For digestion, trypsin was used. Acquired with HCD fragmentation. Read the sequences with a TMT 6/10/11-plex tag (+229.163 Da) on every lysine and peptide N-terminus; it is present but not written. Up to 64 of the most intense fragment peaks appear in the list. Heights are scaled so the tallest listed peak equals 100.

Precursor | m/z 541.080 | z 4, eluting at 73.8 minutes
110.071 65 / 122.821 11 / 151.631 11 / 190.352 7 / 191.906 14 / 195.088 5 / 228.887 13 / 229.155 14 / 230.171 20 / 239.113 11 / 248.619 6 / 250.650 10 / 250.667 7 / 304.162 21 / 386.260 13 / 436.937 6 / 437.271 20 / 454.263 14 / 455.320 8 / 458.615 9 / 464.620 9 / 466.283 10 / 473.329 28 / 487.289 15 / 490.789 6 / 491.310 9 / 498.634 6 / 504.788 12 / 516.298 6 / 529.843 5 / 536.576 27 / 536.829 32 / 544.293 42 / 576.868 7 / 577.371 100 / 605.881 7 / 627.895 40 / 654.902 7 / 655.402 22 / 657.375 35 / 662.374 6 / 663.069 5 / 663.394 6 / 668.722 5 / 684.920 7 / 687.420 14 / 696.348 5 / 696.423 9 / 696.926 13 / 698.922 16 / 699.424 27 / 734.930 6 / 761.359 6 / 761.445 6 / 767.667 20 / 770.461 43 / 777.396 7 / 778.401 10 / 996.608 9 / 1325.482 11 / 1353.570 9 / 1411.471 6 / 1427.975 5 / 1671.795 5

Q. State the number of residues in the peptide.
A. 13 residues in total.

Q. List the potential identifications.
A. ANEILHTPKPEPK
Confidence in the match: firm, 99%
Lower-ranked matches: none found

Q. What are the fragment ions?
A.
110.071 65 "Imm-H" / 122.821 11 "?" / 151.631 11 "?" / 190.352 7 "?" / 191.906 14 "?" / 195.088 5 "?" / 228.887 13 "?" / 229.155 14 "?" / 230.171 20 "whole tag" / 239.113 11 "HT internal" / 248.619 6 "?" / 250.650 10 "?" / 250.667 7 "?" / 304.162 21 "?" / 386.260 13 "?" / 436.937 6 "?" / 437.271 20 "?" / 454.263 14 "b6^2+" / 455.320 8 "y2-H2O" / 458.615 9 "?" / 464.620 9 "y8^3+" / 466.283 10 "?" / 473.329 28 "y2" / 487.289 15 "?" / 490.789 6 "?" / 491.310 9 "?" / 498.634 6 "?" / 504.788 12 "b7^2+" / 516.298 6 "a3" / 529.843 5 "?" / 536.576 27 "prec-H2O^4+" / 536.829 32 "prec-H2O^4+ isotope" / 544.293 42 "b3" / 576.868 7 "?" / 577.371 100 "y6^2+" / 605.881 7 "?" / 627.895 40 "y7^2+" / 654.902 7 "?" / 655.402 22 "?" / 657.375 35 "b4" / 662.374 6 "?" / 663.069 5 "?" / 663.394 6 "?" / 668.722 5 "?" / 684.920 7 "?" / 687.420 14 "y8-H2O^2+" / 696.348 5 "?" / 696.423 9 "y8^2+" / 696.926 13 "y8^2+ isotope" / 698.922 16 "?" / 699.424 27 "y4" / 734.930 6 "?" / 761.359 6 "?" / 761.445 6 "?" / 767.667 20 "?" / 770.461 43 "b5" / 777.396 7 "?" / 778.401 10 "?" / 996.608 9 "?" / 1325.482 11 "?" / 1353.570 9 "?" / 1411.471 6 "?" / 1427.975 5 "?" / 1671.795 5 "?"

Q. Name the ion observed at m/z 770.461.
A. The ion at m/z 770.461 is b5, corresponding to the first 5 residues (ANEIL), charge 1+.

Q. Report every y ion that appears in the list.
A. y2, y4, y6, y7 and y8.